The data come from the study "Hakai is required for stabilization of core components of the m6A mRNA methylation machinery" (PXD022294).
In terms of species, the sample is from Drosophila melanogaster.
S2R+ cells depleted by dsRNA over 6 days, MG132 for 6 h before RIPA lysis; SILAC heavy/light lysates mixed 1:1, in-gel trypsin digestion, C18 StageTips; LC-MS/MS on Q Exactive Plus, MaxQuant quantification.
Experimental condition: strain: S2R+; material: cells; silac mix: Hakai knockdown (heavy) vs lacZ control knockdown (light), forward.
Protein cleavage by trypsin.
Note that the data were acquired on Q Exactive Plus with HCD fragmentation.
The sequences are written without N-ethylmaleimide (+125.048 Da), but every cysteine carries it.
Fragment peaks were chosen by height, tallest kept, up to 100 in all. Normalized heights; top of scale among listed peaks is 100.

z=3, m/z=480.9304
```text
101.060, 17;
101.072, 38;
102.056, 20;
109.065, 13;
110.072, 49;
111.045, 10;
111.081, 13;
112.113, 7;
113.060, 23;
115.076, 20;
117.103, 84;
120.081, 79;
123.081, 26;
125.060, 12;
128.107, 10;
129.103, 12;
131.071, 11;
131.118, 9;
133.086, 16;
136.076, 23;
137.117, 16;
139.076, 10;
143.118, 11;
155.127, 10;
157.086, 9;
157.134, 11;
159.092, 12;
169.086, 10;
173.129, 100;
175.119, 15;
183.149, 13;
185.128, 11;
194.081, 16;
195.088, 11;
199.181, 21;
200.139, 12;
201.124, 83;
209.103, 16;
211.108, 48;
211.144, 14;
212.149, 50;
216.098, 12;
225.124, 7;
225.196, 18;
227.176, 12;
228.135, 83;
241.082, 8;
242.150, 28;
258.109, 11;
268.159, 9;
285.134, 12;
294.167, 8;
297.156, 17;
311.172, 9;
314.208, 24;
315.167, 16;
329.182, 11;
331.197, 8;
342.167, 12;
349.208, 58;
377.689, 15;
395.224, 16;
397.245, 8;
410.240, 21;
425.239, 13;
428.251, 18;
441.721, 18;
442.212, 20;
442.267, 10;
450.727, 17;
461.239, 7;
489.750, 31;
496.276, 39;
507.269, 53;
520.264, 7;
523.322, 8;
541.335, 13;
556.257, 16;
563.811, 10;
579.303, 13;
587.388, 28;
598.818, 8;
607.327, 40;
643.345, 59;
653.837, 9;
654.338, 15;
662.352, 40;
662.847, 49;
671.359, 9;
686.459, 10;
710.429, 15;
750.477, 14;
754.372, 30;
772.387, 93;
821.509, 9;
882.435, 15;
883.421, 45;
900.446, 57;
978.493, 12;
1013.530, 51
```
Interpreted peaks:
ion	m/z
y1 +K(+8)	155.13
y2 +G	212.15
y3 +H	349.21
y4 +F	496.28
y5 +F	643.35
y6 +E	772.39
y7 +Q	900.45
y7++	450.73
y8 +L	1013.53
y8++	507.27
y9++ +L	563.81
y10++ +S	607.33
y11++ +Q	671.36
b2 +VQ	228.14
b3 +S	315.17
b4 +L	428.25
b5 +L	541.34
y1-H2O	137.12
y3-H2O	331.20
y6-H2O	754.37
y6-H2O++	377.69
y7-H2O	882.44
y7-NH3	883.42
y7-H2O++	441.72
y7-NH3++	442.21
y10-NH3++	598.82
y11-H2O++	662.35
y11-NH3++	662.85
b2-NH3	211.11
b3-H2O	297.16
b4-H2O	410.24
b5-H2O	523.32
a2	200.14
int SL-CO	173.13
int HG	195.09
int LL-CO	199.18
int SL	201.12
int QS	216.10
int LL	227.18
int LQ	242.15
int QE	258.11
int FH	285.13
int QSL-H2O	311.17
int SLL	314.21
int QSL	329.18
int QSLL	442.27
imm(Q)	101.07
imm(E)	102.06
imm(H)	110.07
imm(F)	120.08
Assignment: VQSLLQEFFHGK(+8) (confident, 99%)
Modifications: a heavy SILAC label on K12
Mass error: +2.9 ppm
Intensity explained: 68%
Backbone bonds with an ion: 11 of 11
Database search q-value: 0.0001
Measured neutral mass: 1439.769 Da